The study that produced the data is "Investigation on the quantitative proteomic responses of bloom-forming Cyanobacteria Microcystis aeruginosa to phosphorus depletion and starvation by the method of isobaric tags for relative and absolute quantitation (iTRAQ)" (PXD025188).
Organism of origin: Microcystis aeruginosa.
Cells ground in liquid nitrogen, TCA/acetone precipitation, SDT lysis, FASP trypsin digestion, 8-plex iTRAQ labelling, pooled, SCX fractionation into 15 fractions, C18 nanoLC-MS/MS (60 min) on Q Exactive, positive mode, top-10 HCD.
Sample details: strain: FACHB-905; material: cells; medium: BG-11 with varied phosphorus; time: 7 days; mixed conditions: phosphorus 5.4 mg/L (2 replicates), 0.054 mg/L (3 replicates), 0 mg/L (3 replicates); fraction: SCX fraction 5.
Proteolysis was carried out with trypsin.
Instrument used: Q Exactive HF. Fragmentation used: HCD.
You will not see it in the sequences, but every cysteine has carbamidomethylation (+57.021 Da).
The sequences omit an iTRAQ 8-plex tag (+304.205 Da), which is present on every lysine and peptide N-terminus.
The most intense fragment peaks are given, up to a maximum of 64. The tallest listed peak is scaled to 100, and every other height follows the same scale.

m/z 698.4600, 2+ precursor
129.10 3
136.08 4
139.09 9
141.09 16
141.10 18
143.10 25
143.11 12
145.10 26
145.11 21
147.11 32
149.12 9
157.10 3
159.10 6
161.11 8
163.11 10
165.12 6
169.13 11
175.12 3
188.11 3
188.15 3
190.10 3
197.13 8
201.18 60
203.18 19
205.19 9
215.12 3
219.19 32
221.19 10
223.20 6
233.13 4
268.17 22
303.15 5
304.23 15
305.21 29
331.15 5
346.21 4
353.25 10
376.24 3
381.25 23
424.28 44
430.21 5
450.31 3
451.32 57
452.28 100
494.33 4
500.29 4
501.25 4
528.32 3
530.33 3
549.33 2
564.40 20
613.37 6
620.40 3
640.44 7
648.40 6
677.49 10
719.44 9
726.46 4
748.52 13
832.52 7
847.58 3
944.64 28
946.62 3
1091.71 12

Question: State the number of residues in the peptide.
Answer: 7 residues in total.

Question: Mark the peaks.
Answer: 451.32 (y1 +K), 564.40 (y2 +I), 677.49 (y3 +L), 748.52 (y4 +A), 944.64 (y6 +PV), 452.28 (b1 +F), 549.33 (b2 +P), 648.40 (b3 +V), 719.44 (b4 +A), 832.52 (b5 +L), 424.28 (a1), 620.40 (a3), 268.17 (internal PVA), 381.25 (internal PVAL), 494.33 (internal PVALI), 305.21 (whole tag)

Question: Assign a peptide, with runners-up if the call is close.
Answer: FPVALIK - almost certain